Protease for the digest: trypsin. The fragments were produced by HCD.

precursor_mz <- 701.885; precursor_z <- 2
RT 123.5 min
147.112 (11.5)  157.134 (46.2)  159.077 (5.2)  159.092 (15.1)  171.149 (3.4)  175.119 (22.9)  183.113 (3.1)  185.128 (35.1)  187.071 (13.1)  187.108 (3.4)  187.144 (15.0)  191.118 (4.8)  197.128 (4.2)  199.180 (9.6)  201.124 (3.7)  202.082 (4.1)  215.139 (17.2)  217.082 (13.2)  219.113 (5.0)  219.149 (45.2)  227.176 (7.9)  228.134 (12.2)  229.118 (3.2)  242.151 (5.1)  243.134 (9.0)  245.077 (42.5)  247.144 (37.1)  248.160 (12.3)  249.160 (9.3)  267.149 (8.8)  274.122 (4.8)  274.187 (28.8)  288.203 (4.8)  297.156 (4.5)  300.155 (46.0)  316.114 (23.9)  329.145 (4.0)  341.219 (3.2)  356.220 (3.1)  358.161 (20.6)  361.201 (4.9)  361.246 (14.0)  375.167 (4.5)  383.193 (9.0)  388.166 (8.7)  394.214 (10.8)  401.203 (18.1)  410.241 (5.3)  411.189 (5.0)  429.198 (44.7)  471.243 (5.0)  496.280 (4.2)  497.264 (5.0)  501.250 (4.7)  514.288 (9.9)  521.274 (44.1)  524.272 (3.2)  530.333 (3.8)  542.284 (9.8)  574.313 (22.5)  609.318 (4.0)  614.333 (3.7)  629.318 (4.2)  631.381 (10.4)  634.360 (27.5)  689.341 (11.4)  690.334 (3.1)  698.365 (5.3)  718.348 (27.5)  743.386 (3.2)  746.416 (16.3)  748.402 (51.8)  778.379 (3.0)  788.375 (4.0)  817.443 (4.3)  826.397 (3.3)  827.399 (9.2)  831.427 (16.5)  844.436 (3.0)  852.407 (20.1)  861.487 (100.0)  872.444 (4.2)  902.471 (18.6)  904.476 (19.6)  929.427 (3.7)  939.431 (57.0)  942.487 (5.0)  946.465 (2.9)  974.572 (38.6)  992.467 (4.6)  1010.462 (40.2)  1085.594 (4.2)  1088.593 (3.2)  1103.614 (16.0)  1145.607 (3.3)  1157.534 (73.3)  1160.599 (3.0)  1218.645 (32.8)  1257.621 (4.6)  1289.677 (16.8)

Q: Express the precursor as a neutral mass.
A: Neutral mass = 2 × (m/z − 1.00728) = 1401.755 Da.

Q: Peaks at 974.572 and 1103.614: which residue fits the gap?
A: A residue mass of 129.043, that of glutamate (E), matches the observed gap of 129.042.

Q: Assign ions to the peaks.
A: 861.487 (y7), 748.402 (y6), 157.134 (a2), 300.155 (b3), 429.198 (b4), 521.274 (y4), 974.572 (y8), 185.128 (b2), 1218.645 (y10), 634.360 (y5), 316.114 (internal ADE), 358.161 (internal DEI), 401.203 (a4), 1289.677 (y11), 1103.614 (y9), 361.246 (y3), 248.160 (y2), 147.112 (y1), 514.288 (a5), 542.284 (b5), 388.166 (internal NLC[+57.0215]), 471.243 (internal DEIL), 411.189 (b4-H2O), 501.250 (internal LNLC[+57.0215]), 375.167 (internal C[+57.0215]LT), 1085.594 (y9-H2O), 341.219 (internal ILN), 524.272 (b5-H2O), 356.220 (internal EIL)

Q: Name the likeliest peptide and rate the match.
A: LADEILNLC[+57.0215]LTK
Estimated confidence: firm
Likely interfering peptide: AAVMVHLYGWASADTLEIR, charge 3, m/z 701.69; its peaks: 175.119 (y1), 242.151 (b3), 288.203 (y2), 530.333 (y4), 609.318 (b6), 631.381 (y5), 817.443 (y7), 904.476 (y8), 942.487 (b9)